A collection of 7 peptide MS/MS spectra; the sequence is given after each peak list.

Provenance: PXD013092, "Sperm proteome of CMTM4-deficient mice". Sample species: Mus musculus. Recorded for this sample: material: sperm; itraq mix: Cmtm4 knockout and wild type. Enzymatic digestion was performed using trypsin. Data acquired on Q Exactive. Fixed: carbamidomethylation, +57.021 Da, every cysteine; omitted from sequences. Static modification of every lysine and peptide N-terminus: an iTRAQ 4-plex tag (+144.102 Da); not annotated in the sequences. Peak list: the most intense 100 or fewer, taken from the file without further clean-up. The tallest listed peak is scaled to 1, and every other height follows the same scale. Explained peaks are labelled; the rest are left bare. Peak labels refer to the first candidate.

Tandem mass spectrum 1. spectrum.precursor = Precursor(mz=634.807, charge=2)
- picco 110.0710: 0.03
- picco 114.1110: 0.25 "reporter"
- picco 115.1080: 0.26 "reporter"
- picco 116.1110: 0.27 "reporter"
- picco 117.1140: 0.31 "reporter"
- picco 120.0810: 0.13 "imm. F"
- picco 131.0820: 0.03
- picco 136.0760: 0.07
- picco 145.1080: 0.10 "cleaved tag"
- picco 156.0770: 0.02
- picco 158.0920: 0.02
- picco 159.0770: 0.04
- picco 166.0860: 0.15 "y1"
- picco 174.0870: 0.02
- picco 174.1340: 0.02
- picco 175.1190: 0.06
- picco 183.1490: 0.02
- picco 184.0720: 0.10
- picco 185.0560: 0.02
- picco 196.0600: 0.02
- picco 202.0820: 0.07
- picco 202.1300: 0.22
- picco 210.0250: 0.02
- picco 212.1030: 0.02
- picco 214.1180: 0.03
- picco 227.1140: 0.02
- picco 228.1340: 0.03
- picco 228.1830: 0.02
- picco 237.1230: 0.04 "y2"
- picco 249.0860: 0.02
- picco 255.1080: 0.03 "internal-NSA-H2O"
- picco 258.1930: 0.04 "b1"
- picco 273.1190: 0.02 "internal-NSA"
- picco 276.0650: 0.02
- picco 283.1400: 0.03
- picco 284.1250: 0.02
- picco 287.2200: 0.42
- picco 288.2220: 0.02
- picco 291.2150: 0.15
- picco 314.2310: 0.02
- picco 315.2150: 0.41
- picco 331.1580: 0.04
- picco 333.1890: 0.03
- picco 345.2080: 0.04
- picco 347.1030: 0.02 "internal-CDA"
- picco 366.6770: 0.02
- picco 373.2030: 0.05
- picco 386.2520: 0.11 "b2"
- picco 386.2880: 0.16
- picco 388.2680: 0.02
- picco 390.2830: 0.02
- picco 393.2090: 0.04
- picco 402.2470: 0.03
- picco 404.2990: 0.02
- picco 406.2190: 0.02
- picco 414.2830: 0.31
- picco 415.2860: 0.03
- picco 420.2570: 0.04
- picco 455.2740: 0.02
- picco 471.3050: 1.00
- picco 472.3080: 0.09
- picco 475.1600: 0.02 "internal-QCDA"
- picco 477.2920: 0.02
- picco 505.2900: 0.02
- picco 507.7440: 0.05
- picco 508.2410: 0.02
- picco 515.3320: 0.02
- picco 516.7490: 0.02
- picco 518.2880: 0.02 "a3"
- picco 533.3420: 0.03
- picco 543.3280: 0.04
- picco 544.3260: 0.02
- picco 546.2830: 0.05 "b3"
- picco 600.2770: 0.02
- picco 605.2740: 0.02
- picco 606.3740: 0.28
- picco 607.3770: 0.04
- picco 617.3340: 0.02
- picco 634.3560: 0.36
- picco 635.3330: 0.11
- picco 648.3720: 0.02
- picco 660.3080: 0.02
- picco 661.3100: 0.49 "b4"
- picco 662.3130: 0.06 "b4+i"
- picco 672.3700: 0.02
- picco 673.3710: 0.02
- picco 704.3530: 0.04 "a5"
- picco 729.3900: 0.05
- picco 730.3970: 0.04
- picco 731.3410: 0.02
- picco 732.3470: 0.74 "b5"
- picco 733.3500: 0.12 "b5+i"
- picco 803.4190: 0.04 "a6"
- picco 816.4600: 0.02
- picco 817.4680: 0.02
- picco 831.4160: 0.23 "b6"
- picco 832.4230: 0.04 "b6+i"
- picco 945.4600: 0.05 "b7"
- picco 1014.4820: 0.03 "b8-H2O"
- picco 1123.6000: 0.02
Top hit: LQCDAVNSAF
Confidence in the match: 99%

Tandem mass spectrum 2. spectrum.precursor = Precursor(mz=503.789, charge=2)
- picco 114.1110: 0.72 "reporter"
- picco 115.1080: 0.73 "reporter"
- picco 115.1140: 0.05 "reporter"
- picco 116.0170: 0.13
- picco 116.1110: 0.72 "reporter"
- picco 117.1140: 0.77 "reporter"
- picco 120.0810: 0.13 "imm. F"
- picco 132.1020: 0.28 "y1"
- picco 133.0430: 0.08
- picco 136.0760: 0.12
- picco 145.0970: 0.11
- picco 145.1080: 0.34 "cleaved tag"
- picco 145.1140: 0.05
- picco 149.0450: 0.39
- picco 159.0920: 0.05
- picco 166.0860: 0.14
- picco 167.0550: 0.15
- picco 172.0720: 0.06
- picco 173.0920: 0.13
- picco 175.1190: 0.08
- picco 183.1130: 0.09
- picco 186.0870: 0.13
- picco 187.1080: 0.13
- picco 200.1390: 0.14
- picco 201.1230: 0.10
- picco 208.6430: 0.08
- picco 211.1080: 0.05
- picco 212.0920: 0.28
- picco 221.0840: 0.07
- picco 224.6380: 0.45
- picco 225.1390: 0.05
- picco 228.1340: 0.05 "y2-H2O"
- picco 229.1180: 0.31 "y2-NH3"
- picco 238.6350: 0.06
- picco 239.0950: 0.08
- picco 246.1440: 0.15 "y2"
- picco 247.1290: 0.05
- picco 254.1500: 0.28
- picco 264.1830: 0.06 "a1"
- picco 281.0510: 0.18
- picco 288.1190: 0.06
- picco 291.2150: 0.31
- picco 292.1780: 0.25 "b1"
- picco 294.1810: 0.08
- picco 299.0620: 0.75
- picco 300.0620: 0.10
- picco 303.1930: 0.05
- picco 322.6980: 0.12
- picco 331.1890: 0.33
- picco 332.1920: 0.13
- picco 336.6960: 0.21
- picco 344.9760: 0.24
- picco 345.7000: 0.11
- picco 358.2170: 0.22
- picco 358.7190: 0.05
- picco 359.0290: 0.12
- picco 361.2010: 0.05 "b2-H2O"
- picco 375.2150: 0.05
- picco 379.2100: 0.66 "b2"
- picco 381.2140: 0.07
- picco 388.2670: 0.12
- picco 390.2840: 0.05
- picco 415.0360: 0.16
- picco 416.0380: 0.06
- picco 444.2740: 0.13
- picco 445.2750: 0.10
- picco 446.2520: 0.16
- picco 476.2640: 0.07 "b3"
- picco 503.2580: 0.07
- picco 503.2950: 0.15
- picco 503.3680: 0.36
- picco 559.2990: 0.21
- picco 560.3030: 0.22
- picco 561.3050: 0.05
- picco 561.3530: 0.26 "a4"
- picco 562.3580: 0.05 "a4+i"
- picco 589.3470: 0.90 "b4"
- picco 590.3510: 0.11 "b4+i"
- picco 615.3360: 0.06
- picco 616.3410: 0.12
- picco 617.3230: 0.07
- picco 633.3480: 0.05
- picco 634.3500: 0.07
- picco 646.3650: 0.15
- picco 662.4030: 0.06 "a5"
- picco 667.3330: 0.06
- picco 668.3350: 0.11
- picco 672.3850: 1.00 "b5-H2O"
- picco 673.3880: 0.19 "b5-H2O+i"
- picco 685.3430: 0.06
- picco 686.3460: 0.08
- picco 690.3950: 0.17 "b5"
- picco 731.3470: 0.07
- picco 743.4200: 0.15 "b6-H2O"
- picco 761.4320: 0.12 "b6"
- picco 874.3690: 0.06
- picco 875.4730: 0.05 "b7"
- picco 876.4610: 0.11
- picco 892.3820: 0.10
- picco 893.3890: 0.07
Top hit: FSPLTANL
Confidence in the match: 99%

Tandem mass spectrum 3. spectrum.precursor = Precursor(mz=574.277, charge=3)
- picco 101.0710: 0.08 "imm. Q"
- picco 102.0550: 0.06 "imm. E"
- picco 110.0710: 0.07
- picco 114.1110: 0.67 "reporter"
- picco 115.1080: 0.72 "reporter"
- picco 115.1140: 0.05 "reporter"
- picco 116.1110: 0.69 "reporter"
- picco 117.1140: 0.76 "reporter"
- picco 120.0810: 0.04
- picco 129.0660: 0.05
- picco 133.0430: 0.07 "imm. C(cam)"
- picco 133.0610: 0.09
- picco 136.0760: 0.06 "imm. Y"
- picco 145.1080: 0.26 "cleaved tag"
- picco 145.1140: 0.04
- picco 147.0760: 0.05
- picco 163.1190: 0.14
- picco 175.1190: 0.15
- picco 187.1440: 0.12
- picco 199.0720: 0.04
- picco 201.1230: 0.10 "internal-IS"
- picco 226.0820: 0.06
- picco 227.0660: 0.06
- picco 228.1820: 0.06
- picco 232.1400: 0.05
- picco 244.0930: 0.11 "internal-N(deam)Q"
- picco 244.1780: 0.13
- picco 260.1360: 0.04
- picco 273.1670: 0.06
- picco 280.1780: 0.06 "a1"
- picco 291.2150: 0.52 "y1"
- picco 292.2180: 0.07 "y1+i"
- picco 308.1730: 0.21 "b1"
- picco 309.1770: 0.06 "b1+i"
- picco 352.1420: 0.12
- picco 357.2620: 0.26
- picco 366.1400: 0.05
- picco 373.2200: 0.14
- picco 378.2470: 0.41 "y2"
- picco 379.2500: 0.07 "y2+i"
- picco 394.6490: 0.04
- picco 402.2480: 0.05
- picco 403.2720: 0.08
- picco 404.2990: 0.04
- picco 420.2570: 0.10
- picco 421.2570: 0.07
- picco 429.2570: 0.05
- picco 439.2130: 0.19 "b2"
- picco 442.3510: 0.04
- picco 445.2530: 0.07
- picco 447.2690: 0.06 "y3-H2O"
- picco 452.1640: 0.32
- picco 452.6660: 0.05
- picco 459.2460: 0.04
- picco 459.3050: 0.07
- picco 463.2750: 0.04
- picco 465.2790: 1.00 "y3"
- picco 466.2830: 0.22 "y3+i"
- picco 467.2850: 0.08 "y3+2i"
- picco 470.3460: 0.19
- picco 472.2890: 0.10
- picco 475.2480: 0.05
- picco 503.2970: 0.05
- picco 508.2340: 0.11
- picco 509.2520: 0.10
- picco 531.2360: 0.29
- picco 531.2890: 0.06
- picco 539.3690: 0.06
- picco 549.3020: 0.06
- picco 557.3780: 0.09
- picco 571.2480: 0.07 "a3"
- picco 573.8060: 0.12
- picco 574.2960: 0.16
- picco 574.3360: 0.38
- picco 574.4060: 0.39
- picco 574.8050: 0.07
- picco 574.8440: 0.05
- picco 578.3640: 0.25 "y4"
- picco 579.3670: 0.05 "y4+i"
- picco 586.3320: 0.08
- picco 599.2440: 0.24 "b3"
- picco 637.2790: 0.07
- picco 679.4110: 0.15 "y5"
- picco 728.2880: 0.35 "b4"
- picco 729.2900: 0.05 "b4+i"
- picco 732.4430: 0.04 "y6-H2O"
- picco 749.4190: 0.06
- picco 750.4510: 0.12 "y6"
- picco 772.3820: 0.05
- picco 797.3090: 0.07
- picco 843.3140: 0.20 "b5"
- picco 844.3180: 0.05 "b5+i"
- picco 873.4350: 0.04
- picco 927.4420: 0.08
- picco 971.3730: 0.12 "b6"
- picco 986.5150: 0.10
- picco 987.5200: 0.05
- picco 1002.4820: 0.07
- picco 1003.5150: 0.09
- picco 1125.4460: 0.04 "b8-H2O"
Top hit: YMCEN(deam)QATISSK
Confidence in the match: 99%

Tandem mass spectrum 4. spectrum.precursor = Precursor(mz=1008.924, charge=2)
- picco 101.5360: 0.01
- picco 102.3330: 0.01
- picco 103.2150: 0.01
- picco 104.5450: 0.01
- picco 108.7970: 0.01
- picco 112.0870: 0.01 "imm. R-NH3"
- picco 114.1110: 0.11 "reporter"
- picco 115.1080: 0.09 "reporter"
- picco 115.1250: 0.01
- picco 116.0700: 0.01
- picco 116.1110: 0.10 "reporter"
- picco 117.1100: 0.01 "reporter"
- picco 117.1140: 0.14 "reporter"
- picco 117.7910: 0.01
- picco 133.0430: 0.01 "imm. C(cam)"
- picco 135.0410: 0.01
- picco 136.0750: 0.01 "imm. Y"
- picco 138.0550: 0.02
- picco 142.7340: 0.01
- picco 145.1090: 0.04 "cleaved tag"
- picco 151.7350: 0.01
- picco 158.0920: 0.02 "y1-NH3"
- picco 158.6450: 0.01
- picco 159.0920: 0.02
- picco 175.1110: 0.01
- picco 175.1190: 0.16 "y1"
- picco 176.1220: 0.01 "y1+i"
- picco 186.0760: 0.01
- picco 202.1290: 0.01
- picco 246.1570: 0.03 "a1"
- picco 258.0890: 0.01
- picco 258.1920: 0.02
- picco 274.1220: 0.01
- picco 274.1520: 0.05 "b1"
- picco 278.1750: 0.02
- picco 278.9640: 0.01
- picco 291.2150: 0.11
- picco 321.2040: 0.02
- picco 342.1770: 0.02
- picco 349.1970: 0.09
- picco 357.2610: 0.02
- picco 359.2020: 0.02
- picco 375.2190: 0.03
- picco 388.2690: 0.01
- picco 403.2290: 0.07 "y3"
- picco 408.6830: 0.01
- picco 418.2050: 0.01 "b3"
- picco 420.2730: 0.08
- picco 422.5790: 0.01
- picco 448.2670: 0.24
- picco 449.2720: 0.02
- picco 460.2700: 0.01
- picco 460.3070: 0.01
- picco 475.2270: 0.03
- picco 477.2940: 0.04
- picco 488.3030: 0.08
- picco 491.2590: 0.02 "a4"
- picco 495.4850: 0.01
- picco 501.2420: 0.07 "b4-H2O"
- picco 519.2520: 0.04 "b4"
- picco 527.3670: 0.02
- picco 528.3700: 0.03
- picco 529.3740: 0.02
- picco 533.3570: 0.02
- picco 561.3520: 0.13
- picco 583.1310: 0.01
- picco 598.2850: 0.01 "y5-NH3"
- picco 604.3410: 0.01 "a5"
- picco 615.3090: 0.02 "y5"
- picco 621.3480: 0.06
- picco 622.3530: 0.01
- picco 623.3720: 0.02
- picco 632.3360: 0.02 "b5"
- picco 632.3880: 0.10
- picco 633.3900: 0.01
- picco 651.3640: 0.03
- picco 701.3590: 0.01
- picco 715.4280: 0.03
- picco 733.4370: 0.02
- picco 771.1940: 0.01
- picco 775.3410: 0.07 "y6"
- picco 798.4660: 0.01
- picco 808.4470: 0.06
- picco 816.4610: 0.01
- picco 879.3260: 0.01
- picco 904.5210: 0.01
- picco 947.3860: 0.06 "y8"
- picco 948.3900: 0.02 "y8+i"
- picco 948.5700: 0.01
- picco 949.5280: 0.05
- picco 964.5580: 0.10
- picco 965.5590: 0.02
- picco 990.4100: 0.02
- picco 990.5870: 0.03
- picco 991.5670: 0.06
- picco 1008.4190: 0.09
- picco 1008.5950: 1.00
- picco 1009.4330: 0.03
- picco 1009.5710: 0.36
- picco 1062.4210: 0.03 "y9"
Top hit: ESGTICYN(deam)GDCPDLDR
Confidence in the match: 90%

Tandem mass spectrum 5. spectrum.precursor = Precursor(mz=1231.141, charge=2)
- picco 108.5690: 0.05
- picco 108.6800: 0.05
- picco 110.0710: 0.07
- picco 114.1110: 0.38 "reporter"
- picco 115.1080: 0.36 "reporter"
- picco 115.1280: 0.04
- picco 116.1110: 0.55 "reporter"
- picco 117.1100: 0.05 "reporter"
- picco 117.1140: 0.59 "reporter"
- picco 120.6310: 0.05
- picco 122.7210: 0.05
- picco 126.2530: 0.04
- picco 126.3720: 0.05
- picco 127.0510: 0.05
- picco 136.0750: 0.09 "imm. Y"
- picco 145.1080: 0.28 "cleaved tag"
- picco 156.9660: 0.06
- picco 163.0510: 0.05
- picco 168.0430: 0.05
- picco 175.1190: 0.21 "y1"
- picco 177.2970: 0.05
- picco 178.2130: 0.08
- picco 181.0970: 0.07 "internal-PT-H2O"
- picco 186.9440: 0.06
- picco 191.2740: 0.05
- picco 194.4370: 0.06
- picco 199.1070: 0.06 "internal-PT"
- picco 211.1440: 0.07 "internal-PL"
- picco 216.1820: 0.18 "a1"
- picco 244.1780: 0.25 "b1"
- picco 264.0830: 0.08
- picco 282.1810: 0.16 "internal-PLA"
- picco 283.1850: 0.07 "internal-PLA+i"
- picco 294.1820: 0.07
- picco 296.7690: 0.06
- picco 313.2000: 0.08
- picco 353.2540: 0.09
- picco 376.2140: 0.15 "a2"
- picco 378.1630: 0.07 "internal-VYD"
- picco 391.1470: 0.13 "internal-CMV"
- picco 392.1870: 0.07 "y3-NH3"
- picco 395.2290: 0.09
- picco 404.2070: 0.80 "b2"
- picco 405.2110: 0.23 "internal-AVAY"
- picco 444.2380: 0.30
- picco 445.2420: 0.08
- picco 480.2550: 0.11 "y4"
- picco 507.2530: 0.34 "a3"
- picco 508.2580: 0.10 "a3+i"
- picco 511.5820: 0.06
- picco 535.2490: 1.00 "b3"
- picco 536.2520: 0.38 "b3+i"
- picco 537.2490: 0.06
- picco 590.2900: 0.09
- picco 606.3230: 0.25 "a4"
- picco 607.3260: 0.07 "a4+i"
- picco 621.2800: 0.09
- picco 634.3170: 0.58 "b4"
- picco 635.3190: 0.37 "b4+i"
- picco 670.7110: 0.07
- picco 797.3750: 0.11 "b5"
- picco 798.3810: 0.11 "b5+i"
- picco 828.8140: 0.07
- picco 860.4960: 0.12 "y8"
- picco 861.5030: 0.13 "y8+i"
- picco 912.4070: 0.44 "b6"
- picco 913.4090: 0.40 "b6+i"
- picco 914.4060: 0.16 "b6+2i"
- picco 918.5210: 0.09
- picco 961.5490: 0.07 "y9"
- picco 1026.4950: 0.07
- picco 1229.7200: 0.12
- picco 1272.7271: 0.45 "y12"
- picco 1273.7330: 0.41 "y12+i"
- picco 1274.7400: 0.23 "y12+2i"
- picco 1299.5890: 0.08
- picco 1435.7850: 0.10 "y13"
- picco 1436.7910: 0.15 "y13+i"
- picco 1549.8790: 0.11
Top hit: VCMVYDLYPTLTPLAVAYAR at M+1
Confidence in the match: 99%

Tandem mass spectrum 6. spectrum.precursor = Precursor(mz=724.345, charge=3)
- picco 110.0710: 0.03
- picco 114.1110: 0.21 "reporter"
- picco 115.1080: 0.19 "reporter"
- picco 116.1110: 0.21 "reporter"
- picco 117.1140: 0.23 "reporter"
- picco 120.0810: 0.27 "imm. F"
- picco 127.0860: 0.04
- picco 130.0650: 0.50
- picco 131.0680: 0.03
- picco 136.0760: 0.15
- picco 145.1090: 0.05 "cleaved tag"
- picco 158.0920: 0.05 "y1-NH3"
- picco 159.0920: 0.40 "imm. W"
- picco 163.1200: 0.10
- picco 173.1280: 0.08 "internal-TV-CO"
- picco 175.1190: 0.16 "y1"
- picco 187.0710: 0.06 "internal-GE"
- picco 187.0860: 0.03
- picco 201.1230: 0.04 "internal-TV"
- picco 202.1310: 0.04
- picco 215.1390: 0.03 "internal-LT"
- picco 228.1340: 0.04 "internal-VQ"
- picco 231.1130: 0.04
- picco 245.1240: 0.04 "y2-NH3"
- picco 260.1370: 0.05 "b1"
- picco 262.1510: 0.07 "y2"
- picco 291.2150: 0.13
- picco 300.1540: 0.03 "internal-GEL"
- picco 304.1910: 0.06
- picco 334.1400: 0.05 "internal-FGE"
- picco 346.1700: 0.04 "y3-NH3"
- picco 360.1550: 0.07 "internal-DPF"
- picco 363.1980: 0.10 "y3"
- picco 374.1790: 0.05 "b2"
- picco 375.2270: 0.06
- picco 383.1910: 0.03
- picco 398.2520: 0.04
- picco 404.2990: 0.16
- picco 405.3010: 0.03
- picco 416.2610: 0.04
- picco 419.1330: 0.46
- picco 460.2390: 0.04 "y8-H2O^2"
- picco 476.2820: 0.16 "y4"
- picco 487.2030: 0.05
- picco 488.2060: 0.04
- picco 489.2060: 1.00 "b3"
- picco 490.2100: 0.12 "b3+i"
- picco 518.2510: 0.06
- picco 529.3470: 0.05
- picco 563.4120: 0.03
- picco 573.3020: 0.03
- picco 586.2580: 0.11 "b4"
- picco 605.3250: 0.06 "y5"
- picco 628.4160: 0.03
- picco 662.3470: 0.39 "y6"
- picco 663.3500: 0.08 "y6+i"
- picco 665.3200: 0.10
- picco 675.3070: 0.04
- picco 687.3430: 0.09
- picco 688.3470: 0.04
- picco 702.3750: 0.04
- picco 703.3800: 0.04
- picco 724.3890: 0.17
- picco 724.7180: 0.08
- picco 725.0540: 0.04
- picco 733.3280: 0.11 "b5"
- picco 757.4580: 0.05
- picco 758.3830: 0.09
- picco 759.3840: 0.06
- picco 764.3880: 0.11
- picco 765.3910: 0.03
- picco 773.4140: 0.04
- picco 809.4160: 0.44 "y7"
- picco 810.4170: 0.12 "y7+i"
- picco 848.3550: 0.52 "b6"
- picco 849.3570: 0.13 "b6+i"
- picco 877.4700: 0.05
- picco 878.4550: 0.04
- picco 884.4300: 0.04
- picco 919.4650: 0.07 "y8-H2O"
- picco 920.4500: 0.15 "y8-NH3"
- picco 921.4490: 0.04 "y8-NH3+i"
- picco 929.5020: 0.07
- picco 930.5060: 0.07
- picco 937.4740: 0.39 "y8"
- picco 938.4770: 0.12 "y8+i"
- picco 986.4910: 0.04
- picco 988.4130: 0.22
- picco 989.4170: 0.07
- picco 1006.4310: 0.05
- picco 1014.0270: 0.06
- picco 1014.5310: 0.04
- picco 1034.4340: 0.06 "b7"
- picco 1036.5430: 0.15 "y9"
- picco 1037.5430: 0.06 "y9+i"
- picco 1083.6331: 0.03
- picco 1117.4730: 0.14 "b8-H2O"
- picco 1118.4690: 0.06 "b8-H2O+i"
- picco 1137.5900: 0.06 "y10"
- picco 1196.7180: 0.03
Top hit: DNDPFDWTVQFGELTSR
Confidence in the match: 99%

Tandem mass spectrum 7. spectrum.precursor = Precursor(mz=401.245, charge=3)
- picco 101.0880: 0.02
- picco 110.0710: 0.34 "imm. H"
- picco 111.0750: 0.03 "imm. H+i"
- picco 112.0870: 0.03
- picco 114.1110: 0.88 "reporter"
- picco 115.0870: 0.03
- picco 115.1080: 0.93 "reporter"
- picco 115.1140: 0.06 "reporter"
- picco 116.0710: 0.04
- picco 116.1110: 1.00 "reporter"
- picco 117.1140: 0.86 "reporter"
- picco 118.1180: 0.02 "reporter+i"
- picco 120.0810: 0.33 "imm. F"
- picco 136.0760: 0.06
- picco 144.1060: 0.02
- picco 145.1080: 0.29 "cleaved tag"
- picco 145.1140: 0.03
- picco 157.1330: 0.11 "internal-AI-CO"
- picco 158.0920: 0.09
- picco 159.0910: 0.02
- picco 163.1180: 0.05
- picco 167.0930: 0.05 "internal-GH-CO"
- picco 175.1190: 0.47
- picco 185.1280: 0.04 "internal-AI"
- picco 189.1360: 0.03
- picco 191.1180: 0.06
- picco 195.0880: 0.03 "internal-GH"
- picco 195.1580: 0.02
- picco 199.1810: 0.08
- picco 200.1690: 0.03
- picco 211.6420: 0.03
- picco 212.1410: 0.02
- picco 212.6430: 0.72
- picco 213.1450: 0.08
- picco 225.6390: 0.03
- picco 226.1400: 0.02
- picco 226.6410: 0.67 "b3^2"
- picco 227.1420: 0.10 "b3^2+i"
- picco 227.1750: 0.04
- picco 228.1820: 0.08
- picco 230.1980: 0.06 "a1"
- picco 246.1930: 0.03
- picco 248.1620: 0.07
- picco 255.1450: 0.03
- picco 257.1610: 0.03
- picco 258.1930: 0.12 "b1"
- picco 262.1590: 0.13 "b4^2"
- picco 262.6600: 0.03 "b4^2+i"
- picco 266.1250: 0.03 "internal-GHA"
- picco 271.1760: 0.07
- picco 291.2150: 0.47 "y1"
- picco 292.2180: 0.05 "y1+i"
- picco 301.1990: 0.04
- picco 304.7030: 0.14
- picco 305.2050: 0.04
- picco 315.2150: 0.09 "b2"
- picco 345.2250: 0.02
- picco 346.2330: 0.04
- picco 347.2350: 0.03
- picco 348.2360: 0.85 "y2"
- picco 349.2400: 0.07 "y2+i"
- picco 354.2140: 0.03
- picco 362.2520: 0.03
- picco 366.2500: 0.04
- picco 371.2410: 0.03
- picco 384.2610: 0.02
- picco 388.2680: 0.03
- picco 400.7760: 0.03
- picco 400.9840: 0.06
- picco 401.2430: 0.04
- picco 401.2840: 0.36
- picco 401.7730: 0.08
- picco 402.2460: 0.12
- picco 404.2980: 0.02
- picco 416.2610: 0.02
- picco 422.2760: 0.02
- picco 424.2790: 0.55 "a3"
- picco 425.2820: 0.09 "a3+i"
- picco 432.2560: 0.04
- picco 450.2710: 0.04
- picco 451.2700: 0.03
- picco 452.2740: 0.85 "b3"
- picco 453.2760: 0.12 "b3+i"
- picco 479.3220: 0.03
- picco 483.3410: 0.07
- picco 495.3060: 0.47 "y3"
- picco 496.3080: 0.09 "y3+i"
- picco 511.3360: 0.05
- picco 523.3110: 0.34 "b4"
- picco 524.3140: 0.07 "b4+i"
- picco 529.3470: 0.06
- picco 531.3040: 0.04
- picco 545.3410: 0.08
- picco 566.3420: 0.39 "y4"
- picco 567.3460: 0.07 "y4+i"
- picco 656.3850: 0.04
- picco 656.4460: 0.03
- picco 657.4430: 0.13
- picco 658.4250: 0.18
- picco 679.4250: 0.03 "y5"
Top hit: LGHAIAFGK
Confidence in the match: 90%